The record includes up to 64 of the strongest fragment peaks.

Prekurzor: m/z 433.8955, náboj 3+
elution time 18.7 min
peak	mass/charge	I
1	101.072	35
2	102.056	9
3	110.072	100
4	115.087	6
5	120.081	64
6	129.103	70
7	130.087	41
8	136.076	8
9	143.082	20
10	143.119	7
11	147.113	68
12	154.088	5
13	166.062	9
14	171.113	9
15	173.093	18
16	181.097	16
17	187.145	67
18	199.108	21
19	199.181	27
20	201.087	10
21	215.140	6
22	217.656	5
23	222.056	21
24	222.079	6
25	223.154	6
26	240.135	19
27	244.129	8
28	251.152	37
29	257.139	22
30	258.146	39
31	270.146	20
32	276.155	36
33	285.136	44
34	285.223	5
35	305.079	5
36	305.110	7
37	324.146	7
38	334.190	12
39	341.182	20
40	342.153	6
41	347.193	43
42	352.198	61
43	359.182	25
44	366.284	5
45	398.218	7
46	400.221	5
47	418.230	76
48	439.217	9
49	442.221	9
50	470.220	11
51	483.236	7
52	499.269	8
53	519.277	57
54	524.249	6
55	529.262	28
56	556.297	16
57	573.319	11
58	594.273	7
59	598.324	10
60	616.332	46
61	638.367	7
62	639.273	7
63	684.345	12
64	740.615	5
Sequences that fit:
- TLHFGQPTAAEK, high
Elemental formula: C58H90N16O18 | Mass error: +2.1 ppm | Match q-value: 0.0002 | From protein: Probable Xaa-Pro aminopeptidase P (SMACR_08089, A0A8S8ZKU6) | Residues: 497-508 | Order not fixed by the main ion series: T1-L2
Matched peaks: 101.07 Q immonium, 102.06 E immonium, 110.07 H immonium, 115.09 int. AA-CO, 120.08 F immonium, 129.10 y1-H2O, 130.09 y1-NH3, 143.08 int. AA, 147.11 y1, 171.11 int. PT-CO, 173.09 int. TA, 181.10 int. PT-H2O, 187.15 a2, 199.11 int. PT, 201.09 int. AE, 215.14 b2, 223.15 int. LH-CO, 244.13 int. TAA, 251.15 int. LH, 257.14 int. HF-CO, 258.15 y2-H2O, 270.15 int. PTA, 276.16 y2, 285.14 int. HF, 334.19 b3-H2O, 341.18 int. PTAA, 347.19 y3, 352.20 b3, 398.22 int. LHF, 400.22 y4-H2O, 418.23 y4, 499.27 b4, 519.28 y5, 556.30 b5, 598.32 y6-H2O, 616.33 y6, 684.35 b6

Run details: organism=Sordaria macrospora. Sample conditions: genotype: wild type; medium: SWG medium. Cleavage enzyme: trypsin. Instrument used: Q Exactive HF. Fragmentation used: HCD.